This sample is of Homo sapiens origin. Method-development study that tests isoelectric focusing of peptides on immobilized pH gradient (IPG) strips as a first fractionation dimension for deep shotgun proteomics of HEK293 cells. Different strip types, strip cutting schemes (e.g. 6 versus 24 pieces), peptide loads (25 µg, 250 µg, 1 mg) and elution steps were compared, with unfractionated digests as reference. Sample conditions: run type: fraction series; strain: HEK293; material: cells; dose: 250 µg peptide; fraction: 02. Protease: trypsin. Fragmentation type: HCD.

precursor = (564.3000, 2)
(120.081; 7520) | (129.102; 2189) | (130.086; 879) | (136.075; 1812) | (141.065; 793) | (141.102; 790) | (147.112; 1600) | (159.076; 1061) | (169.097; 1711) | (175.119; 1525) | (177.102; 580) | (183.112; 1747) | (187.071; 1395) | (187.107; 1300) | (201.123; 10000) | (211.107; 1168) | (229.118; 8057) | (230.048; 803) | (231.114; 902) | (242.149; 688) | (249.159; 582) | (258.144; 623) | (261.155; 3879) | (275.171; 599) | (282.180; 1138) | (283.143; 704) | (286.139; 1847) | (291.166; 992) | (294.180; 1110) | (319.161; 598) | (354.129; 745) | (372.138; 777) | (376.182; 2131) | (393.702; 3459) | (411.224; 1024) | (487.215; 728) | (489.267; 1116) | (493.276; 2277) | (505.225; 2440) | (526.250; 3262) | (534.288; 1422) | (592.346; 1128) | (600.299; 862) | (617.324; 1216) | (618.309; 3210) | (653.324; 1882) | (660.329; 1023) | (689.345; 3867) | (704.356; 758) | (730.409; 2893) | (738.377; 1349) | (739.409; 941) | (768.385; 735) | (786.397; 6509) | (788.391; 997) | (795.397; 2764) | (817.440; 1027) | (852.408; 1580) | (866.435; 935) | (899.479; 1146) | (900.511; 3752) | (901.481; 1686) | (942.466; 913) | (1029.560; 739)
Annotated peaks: 147.112 y1; 261.155 y2; 376.182 y3; 505.225 y4; 618.309 y5; 689.345 y6; 786.397 y7; 393.702 y7²⁺; 899.479 y8; 229.118 b2; 129.102 y1-H2O; 130.086 y1-NH3; 487.215 y4-H2O; 600.299 y5-H2O; 768.385 y7-H2O; 211.107 b2-H2O; 201.123 a2; 141.102 internal-PA-CO; 169.097 internal-PA; 282.180 internal-LPA; 411.224 internal-PALE; 526.250 internal-PALEN[Deamidated]
Suggested sequence: EVLPALEN[Deamidated]NK (95%)
Modifications: deamidation on N8 | Formula: C49H82N12O18 | Calculated monoisotopic mass: 1126.5870 Da | Precursor mass error: -1.4 ppm | Share of listed intensity explained: 51% | Protein: Prefoldin subunit 2 (PFDN2, Q9UHV9) | Position in protein: 85-94 | Taxon: Homo sapiens | Neutral mass: 1126.585 Da